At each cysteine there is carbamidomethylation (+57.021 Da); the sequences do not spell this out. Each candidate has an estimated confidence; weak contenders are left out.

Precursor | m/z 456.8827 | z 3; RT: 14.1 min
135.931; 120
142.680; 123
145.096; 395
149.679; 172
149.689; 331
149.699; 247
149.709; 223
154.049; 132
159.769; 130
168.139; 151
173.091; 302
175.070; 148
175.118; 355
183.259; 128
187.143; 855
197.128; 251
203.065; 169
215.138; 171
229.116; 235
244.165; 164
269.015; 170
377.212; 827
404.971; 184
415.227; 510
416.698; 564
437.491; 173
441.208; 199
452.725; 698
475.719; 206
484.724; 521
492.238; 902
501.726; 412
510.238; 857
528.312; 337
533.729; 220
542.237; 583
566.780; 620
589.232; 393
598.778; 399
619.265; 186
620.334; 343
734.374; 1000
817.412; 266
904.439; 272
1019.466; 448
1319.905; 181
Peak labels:
  145.096 a2
  173.091 b2
  175.118 y1
  377.212 y3
  441.208 y7²⁺
  452.725 y8-CH4SO²⁺
  475.719 y8-H2O²⁺
  484.724 y8²⁺
  492.238 y4
  510.238 y9-CH4SO²⁺
  533.729 y9-NH3²⁺
  542.237 y9²⁺
  566.780 y10-CH4SO²⁺
  598.778 y10²⁺
  620.334 y5
  734.374 y6
  817.412 y7-CH4SO
  904.439 y8-CH4SO
  1019.466 y9-CH4SO
Peptide: ATIDSM[+15.9949]NKDTTR - almost certain, 99%
Modifications: oxidation on M6; Elemental formula: C53H93N17O23S; Calculated mass: 1367.6351 Da; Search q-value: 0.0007

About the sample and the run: Cleaved with trypsin. The instrument was Orbitrap Fusion Lumos, and the fragmentation method was HCD.